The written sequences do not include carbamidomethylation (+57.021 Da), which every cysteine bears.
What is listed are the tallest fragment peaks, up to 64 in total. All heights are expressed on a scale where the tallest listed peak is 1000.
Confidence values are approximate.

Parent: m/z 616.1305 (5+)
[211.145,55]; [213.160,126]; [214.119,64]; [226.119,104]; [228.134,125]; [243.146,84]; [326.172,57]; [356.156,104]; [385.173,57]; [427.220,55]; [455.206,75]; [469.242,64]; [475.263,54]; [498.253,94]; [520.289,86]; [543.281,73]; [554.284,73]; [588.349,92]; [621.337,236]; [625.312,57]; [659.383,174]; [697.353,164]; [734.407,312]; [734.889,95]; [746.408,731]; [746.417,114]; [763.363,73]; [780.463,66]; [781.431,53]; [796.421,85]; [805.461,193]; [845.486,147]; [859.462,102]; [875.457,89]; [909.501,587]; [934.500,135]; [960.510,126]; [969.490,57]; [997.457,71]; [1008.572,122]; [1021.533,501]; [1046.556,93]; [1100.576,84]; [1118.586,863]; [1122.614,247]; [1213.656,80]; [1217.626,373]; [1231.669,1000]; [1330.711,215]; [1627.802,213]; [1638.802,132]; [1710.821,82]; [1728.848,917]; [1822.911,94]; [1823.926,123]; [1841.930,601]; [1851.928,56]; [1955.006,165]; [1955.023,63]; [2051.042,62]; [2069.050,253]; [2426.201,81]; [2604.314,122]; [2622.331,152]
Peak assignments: y4 475.263 | y5 588.349 | y6 659.383 | y7 746.417 | y8 845.486 | y11 1046.556 | y13 1217.626 | y14 1330.711 | y16 1627.802 | y17 1728.848 | y18 1841.930 | y19 1955.006 | y20 2069.050 | y23 2426.201 | y25 2622.331 | b2 213.160 | b7 780.463 | b8 909.501 | b9 1008.572 | b10 1122.614 | y17-H2O 1710.821 | y18-H2O 1823.926 | y19-NH3 2+ 969.490 | y20-H2O 2051.042 | y25-H2O 2604.314 | b14-H2O 2+ 796.421 | int(VN) 214.119 | int(LN) 228.134 | int(NK) 243.146 | int(PVE) 326.172 | int(PVEEV) 554.284
Leading candidate: VLNKPVEEVNIITCHLGNGGSVSAIRN[Deamidated]GK
Probability: 95%
Modifications: deamidation on N27
Theoretical neutral mass: 3075.6135 Da
Precursor mass error: +0.8 ppm
Backbone bonds with an ion: 18 of 28
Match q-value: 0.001
Protein: Acetate kinase (ackA, A0ABD0BSG2)
Location: 196-224
Neutral mass: 3075.616 Da
Order taken from the database: V1-L2, N3-K4, P5-V6, C14-H15, G17-N18, G19-S21, R26-K29

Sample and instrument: Sample organism: Enterobacter cloacae. Proteolytic enzyme: trypsin. Data were collected on Q Exactive Plus. Fragment m/z values are singly charged equivalents where a charge could be assigned, and as recorded otherwise.